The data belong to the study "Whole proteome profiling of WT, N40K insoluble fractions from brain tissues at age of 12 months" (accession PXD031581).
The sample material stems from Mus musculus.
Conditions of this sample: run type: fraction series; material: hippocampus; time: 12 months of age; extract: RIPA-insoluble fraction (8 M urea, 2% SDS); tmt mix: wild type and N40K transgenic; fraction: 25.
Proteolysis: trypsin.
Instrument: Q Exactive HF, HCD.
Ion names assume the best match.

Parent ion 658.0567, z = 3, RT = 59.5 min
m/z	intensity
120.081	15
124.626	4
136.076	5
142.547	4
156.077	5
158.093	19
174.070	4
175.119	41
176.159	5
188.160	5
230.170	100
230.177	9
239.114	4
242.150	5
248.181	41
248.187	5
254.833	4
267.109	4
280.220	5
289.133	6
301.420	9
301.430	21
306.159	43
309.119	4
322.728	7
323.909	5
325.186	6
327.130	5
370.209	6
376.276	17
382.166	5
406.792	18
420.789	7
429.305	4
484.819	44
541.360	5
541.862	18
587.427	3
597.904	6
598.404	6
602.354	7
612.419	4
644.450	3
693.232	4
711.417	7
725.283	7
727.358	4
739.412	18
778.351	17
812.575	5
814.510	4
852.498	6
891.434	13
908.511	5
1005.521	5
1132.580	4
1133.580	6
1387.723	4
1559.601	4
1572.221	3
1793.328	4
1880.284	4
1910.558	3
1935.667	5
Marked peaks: y1 +R at 175.12, y2 +M at 306.16, y6 at 778.35, y7 +I at 891.43, y9 +QL at 1132.58, b1 +[TMT6plex]-K[TMT6plex] at 587.43, b2 +G at 644.45, b2^2 at 322.73, b4^2 +PV at 420.79, b5^2 +Q at 484.82, b6^2 +L at 541.36, b7^2 +I at 597.90, y1-NH3 at 158.09, y2-NH3 at 289.13, PVQ internal at 325.19, IQQ internal at 370.21, intact tag at 230.17, b7^2 isotope at 598.40
Ranking:
1) [TMT6plex]-K[TMT6plex]GPVQLIQQSEMR	0.90
Chemical formula: C80[13C]8H152N22[15N]2O24S
Mass error: +7.2 ppm
Backbone bonds with an ion: 8 of 12
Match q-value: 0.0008
Protein: BTB/POZ domain-containing protein KCTD16 (Kctd16, Q5DTY9)
Observed mass: 1971.148 Da
Residues the ladder does not order: P3-V4, Q8-E11